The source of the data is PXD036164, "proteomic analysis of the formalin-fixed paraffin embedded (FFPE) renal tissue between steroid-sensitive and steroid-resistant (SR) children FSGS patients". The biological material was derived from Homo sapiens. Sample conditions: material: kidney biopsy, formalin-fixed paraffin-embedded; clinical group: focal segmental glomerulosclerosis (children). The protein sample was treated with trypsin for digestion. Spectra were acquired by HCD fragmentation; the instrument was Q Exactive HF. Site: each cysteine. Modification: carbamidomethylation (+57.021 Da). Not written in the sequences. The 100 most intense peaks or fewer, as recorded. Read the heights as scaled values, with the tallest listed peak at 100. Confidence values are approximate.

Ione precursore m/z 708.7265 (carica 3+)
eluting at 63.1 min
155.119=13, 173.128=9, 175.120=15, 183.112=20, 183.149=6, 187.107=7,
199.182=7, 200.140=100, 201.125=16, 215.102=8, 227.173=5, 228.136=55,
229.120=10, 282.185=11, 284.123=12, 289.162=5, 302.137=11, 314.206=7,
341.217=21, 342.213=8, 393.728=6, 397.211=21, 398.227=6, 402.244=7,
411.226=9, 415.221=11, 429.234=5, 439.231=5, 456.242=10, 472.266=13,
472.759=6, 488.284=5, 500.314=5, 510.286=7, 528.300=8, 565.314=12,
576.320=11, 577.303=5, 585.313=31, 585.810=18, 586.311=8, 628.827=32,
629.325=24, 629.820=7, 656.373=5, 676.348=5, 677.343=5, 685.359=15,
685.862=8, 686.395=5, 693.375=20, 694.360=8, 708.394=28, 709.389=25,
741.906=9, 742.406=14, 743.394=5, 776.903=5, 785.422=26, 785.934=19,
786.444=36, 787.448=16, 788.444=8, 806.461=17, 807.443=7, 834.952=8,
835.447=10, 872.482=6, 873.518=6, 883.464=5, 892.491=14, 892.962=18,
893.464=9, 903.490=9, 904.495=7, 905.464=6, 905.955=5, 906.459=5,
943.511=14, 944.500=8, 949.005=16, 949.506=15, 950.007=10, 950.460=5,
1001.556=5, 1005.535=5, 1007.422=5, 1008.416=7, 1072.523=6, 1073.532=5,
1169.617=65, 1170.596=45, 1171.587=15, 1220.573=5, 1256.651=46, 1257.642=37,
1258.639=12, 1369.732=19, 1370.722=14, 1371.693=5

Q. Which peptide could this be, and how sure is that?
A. NLIDVSLLSPEHLQYLNR - high

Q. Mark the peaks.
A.
200.140: a2
1169.617: y9
228.136: b2
1256.651: y10
628.827: y10^2
585.313: y9^2
785.422: y13^2
629.325: y10^2 isotope
341.217: b3
693.375: y5
183.112: SL-18 internal
1369.732: y11
585.810: y9^2 isotope
806.461: y6
201.125: SL internal
949.005: y16^2
949.506: y16^2 isotope
685.359: y11^2
175.120: y1
892.491: y15^2
943.511: y7
742.406: y12^2 isotope
472.266: y7^2
565.314: y4
284.123: DVS-18 internal
415.221: IDVS internal
302.137: DVS internal
229.120: ID internal
456.242: b4
835.447: y14^2 isotope
950.007: y16^2 2nd isotope
741.906: y12^2
173.128: SL-28 internal
834.952: y14^2
215.102: DV internal
586.311: y9^2 2nd isotope
685.862: y11^2 isotope
187.107: VS internal
402.244: y3
314.206: SLL internal
883.464: y15-18^2
289.162: y2
1005.535: y17^2
776.903: y13-17^2
676.348: y5-17

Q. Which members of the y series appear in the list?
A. y1, y2, y3, y4, y5, y6, y7, y9, y10, y11, y12, y13, y14, y15, y16 and y17.

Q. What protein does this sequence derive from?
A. Xaa-Pro aminopeptidase 2 (XPNPEP2, O43895), residues 599 to 616.

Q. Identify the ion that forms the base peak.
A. The peak at m/z 200.140 is assigned to a2, which represents the first 2 residues (NL), charge 1+, minus CO.